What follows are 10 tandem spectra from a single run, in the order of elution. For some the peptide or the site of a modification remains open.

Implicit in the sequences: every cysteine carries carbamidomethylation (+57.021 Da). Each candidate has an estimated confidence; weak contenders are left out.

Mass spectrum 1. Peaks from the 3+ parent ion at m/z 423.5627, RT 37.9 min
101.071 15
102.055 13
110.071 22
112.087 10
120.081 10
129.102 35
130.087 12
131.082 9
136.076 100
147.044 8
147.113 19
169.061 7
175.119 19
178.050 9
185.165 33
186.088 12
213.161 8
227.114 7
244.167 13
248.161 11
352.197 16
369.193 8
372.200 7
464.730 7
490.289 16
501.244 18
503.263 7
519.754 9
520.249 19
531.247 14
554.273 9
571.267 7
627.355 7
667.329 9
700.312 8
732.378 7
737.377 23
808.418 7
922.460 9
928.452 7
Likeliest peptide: unidentified

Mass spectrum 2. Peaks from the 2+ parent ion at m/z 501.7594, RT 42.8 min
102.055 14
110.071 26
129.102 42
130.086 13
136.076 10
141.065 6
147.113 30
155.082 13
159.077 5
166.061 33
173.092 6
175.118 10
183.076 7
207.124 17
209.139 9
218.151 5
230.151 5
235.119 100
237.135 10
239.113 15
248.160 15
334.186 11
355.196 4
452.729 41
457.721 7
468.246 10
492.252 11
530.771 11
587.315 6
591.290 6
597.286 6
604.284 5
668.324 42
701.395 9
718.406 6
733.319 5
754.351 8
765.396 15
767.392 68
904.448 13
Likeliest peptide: not identified

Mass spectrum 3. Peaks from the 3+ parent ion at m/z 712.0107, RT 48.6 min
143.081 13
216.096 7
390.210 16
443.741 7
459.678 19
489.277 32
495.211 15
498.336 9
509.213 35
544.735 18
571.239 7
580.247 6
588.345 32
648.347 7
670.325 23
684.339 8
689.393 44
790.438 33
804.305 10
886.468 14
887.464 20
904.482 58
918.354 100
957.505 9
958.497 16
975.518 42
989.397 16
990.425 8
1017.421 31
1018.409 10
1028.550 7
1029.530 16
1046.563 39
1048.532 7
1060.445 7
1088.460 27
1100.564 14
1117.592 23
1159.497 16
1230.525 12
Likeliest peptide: no reliable match

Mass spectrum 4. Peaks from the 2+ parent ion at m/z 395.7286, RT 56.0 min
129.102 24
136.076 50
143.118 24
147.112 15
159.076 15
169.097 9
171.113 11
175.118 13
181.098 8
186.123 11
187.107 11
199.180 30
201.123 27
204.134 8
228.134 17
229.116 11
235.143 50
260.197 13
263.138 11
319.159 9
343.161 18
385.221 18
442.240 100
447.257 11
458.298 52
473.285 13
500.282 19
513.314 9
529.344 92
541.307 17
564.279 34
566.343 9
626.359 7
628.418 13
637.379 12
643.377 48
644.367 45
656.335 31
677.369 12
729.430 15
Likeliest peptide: no peptide assigned
A peptide near this m/z would explain some peaks: RIDGVDAPTLK/3 at m/z 395.56, with 147.112 [y1]; 260.197 [y2]; 385.221 [b3]; 442.240 [b4]; 458.298 [y4]; 541.307 [b5]; 656.335 [b6]

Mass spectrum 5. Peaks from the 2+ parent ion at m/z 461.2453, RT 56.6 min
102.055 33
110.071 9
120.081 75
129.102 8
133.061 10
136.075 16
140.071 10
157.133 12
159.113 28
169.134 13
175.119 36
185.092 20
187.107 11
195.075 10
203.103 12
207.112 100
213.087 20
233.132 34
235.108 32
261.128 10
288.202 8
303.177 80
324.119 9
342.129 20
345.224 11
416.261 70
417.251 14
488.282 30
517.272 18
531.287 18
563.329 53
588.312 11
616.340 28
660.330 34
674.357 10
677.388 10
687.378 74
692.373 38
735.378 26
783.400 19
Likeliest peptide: SFAQALER, 90%
Modifications: none
Calculated monoisotopic mass: 920.4716 Da
Explained peaks: 102.055 [immonium E]; 120.081 [immonium F]; 175.119 [y1]; 207.112 [a2]; 235.108 [b2]; 488.282 [y4]; 616.340 [y5]; 687.378 [y6]
Apparently also in the isolation window: ETEFLGAR/2 at m/z 461.73, with 303.177 [y3]; 416.261 [y4]; 563.329 [y5]; 692.373 [y6]

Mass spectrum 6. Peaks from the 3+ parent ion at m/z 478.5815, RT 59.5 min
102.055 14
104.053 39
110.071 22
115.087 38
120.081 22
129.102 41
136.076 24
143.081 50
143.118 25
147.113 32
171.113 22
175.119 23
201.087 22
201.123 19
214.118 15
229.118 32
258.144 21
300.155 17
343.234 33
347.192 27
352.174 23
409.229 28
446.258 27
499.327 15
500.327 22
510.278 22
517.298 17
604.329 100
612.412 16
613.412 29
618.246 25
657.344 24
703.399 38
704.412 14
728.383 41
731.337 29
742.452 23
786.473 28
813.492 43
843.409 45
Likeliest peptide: AEAKEAMVKEEAK, 90%
Modifications: none
Calculated monoisotopic mass: 1432.7232 Da
Taxon: Chlamydomonas reinhardtii
Explained peaks: 102.055 [immonium E]; 104.053 [immonium M]; 129.102 [y1-H2O]; 147.113 [y1]; 201.087 [b2]; 201.123 [y2-NH3]; 347.192 [y3]; 604.329 [y5]; 703.399 [y6]; 731.337 [b7]
Apparently also in the isolation window: AAAEIGVPVK/2 at m/z 477.78, with 143.081 [b2]; 214.118 [b3]; 343.234 [y3]; 499.327 [y5]; 612.412 [y6]

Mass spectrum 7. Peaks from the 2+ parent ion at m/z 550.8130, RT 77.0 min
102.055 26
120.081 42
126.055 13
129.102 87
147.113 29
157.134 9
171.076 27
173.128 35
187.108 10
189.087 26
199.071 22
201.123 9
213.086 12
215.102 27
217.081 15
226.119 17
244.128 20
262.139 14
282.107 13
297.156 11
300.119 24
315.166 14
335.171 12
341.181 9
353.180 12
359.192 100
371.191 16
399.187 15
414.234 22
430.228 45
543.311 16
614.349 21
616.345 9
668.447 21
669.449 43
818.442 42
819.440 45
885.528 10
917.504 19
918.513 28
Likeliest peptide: unknown
A peptide near this m/z would explain some peaks: ESTVADKVGFALAPDK/3 at m/z 549.96, with 147.113 [y1]; 217.081 [b2]; 262.139 [y2]; 359.192 [y3]; 430.228 [y4]; 543.311 [y5]; 614.349 [y6]; 818.442 [y8]; 917.504 [y9]

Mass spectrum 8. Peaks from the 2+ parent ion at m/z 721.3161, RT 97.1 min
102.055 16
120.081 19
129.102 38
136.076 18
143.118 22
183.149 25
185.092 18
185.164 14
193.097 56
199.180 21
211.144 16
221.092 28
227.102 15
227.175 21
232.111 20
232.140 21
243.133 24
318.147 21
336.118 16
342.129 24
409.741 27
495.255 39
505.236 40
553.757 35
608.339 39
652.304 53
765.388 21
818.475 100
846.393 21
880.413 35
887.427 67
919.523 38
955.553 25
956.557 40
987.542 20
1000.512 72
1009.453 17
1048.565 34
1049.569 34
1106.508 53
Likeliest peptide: GYDPEDLFGTDGR, 55%; alternatively GYDPEDLFSADGR, 40%
Explained peaks, taking the likeliest candidate: 102.055 [immonium E]; 120.081 [immonium F]; 136.076 [immonium Y]; 193.097 [a2]; 221.092 [b2]; 232.140 [y2]; 336.118 [b3]; 342.129 [internal DPE]; 505.236 [y5]; 553.757 [y10++]; 652.304 [y6]; 765.388 [y7]; 880.413 [y8]; 1009.453 [y9]; 1106.508 [y10]
Apparently also in the isolation window: GLM[Oxidation]AKPSGEIIETPIISNFK/3 at m/z 721.06, with 318.147 [b3]; 495.255 [y4]; 608.339 [y5]; 818.475 [y7]; 887.427 [b9]; 919.523 [y8]; 1000.512 [b10]; 1048.565 [y9]

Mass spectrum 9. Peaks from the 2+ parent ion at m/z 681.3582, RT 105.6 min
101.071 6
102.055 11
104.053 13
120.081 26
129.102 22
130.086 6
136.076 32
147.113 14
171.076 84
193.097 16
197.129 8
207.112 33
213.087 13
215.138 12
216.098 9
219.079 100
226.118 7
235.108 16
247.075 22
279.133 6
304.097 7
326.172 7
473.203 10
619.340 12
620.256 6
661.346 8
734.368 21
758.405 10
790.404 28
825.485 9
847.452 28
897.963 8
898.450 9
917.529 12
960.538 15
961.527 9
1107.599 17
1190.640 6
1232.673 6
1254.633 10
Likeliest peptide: GTGWDEKSAAVIK, 70%
Explained peaks: 102.055 [immonium E]; 129.102 [y1-H2O]; 130.086 [y1-NH3]; 147.113 [y1]; 216.098 [b3]; 960.538 [y9]
Apparently also in the isolation window: DMGGTPDLM[Oxidation]FIIDTNKEK/3 at m/z 680.99, with 247.075 [b2]; 304.097 [b3]; 619.340 [y5]; 734.368 [y6]; 847.452 [y7]; 1107.599 [y9]; 1254.633 [y10]

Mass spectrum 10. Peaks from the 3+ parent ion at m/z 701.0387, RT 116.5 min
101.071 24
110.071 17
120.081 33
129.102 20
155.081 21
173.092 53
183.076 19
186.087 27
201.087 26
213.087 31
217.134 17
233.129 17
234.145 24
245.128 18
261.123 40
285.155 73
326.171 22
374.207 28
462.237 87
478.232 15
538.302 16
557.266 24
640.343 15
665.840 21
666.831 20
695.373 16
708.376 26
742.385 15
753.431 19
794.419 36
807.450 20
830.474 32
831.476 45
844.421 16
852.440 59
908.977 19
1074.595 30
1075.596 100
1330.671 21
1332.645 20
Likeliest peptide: unidentified

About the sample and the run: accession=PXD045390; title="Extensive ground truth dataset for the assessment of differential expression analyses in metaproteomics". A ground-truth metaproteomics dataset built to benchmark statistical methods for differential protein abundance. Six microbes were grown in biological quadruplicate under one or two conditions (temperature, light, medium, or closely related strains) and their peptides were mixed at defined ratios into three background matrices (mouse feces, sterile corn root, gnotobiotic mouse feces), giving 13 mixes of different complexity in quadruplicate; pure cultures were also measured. The peptides result from digestion with trypsin. Precursors were fragmented using HCD; instrument: Orbitrap Exploris 480.